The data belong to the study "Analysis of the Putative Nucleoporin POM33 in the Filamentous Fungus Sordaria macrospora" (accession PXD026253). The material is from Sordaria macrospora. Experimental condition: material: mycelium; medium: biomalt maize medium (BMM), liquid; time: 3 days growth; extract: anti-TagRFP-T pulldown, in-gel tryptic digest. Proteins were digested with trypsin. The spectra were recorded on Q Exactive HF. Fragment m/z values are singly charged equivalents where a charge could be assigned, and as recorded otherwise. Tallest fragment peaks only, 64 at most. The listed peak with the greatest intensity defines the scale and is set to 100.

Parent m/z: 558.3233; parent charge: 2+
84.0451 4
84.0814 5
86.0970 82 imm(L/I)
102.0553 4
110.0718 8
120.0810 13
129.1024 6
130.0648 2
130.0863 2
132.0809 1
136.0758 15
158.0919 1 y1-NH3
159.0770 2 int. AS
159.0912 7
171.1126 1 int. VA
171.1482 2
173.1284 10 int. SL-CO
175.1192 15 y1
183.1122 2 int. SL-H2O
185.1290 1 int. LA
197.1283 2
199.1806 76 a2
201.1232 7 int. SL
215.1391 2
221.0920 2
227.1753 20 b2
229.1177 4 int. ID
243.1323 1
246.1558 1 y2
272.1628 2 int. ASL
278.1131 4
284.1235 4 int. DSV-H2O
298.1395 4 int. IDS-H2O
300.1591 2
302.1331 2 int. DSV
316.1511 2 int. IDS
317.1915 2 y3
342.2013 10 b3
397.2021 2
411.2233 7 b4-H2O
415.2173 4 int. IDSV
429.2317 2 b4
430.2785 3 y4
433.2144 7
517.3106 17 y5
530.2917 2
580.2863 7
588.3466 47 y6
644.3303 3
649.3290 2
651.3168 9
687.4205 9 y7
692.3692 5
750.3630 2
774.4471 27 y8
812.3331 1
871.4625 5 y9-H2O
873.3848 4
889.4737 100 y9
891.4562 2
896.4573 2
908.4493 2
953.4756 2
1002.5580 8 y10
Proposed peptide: LIDSVASLAAR
Posterior probability: 99%
Mass error: -2.3 ppm
Bonds covered: 10 of 10
From protein: Transport protein USO1 (SMACR_09359, A0A8S8ZFR5)
Species: Sordaria macrospora
Precursor neutral mass: 1114.632 Da
Order not shown by the fragments: none